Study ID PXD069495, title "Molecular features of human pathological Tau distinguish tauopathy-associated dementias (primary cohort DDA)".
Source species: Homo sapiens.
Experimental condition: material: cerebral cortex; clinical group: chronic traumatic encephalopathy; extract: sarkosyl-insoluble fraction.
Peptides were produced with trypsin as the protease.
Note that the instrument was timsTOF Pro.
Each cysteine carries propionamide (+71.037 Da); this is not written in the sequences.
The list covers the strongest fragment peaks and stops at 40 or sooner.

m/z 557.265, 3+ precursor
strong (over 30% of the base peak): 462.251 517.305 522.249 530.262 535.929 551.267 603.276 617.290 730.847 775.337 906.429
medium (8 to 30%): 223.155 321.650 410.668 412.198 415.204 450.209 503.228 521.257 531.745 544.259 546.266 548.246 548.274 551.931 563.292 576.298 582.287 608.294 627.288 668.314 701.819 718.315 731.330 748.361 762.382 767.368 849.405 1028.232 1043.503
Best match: HLQTM(ox)HGTTTHFDK (confidence 90%)
PTMs: oxidation on M5
Calculated mass: 1668.7678 Da
Bonds covered: 5 of 13
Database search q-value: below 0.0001
From protein: Receptor-type tyrosine-protein phosphatase epsilon (PTPRE, P23469)
Order not fixed by the main ion series: H1-M5, H11-K14
Marked peaks: 223.155 a2; 462.251 b4-18; 503.228 b9-18^2+; 522.249 y9^2+; 535.929 p-64^3+; 546.266 y4; 551.267 p-18^3+; 563.292 b5-64; 627.288 b5; 731.330 y6-17; 748.361 y6; 849.405 y7; 906.429 y8; 1043.503 y9